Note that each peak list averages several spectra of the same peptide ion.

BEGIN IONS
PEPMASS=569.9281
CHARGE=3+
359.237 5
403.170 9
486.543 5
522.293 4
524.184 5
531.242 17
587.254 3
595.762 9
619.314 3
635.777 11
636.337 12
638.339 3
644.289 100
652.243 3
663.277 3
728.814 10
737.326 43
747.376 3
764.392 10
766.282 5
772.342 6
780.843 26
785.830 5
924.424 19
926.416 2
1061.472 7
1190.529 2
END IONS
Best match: FSWPEHC(cam)QNYLAR (confident, 99%)
Calculated monoisotopic mass: 1706.7624 Da
Intensity explained: 92%
Bonds covered: 10 of 12
Order not fixed by the main ion series: L11-R13
Ion assignments:
  359.237 y3
  403.170 b3-H2O
  522.293 y4
  524.184 internal PEHC(cam)
  531.242 y8^2
  587.254 y9-NH3^2
  595.762 y9^2
  619.314 y5-NH3
  635.777 y10-NH3^2
  636.337 y5
  644.289 y10^2
  652.243 internal PEHC(cam)Q
  728.814 y11-NH3^2
  737.326 y11^2
  764.392 y6
  766.282 internal PEHC(cam)QN
  780.843 y12^2
  924.424 y7
  1061.472 y8
  1190.529 y9

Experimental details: Sample: Zea mays. Fragmentation by CID.